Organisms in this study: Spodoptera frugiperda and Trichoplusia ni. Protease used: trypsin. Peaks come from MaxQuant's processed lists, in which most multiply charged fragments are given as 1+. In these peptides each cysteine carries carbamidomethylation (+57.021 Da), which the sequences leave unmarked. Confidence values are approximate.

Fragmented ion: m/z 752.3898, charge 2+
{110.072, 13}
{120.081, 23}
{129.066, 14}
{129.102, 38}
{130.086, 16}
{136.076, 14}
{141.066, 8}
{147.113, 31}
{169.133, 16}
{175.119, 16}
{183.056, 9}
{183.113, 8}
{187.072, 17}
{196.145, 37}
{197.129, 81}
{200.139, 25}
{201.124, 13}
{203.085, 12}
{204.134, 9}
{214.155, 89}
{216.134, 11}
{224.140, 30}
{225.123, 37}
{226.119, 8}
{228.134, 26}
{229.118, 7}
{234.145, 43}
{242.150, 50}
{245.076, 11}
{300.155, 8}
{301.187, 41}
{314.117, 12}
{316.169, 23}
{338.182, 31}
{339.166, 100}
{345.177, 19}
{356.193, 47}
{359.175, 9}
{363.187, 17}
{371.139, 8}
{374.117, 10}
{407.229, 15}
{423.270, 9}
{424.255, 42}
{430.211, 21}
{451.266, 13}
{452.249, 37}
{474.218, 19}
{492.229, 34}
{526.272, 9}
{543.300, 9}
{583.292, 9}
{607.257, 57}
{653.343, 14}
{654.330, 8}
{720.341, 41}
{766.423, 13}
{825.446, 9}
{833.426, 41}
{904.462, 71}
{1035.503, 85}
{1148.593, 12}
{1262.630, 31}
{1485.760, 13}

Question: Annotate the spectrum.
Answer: y1 +K (147.113) | y2 +S (234.145) | y3 +E (363.187) | y4 +E (492.229) | y5 +D (607.257) | y6 +I (720.341) | y7 +L (833.426) | y8 +A (904.462) | y9 +M (1035.503) | y10 +I (1148.593) | y11 +N (1262.630) | b2 +QL (242.150) | b3 +N (356.193) | y1-18 (129.102) | y1-17 (130.086) | y2-18 (216.134) | y3-18 (345.177) | y4-18 (474.218) | b2-18 (224.140) | b2-17 (225.123) | b3-18 (338.182) | b3-17 (339.166) | b4-18 (451.266) | b4-17 (452.249) | b5-17 (583.292) | b6-18 (653.343) | b6-17 (654.330) | b7-18 (766.423) | a2 (214.155) | int(LN-28) (200.139) | int(ID-28) (201.124) | int(MA) (203.085) | int(LN) (228.134) | int(ID) (229.118) | int(DE) (245.076) | int(IMA) (316.169) | int(NIM) (359.175) | int(DEE) (374.117) | int(NIMA) (430.211)

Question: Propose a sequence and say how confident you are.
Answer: QLNIMALIDEESK
How sure: very high, 99%

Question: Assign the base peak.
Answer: m/z 339.166: b3-17, the first 3 residues (QLN), charge 1+ after loss of ammonia.

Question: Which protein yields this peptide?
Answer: Myosin-VIIa isoform X1 (LOC118273718, A0A9R0ENE9, Spodoptera frugiperda), residues 498 to 510 (other genes whose proteins hold it: 3).